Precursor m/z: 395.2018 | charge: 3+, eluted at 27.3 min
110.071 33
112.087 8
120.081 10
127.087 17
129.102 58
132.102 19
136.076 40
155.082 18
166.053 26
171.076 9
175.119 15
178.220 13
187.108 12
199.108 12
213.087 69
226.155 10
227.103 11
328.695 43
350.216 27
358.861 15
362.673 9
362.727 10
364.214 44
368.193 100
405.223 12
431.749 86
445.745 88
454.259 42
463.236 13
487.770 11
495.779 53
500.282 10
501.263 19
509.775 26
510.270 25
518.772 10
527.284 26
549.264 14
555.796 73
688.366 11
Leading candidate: RTLERAYQM(+15.99) (99%)
Modifications: oxidation on M9
Error: +1.7 ppm
Share of listed intensity explained: 27%
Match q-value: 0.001
Protein: F-box/LRR-repeat protein 17 (FBXL17, Q9UF56)
Position in protein: 682-690
Protein's organism: Homo sapiens
Order taken from the database: R1-E4
Peak identities: y1+ at 166.053, b4+ at 500.282, b5++ at 328.695, b6++ at 364.214, b7++ at 445.745, b8++ at 509.775, b8-NH3++ at 501.263, immonium R-NH3 at 112.087, immonium Y at 136.076

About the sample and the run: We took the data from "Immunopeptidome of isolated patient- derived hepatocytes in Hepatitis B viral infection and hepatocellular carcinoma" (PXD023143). Organism(s): Homo sapiens. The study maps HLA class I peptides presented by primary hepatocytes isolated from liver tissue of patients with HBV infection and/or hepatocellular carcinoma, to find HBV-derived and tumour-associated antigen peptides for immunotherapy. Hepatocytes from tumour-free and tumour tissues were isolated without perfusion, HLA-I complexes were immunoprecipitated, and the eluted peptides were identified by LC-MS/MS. Experimental condition: extract: HLA-I bound peptides (immunoprecipitation). Data were acquired on peptides that had not been treated with a protease. MS2 spectra: HCD, acquired on Orbitrap Fusion Lumos.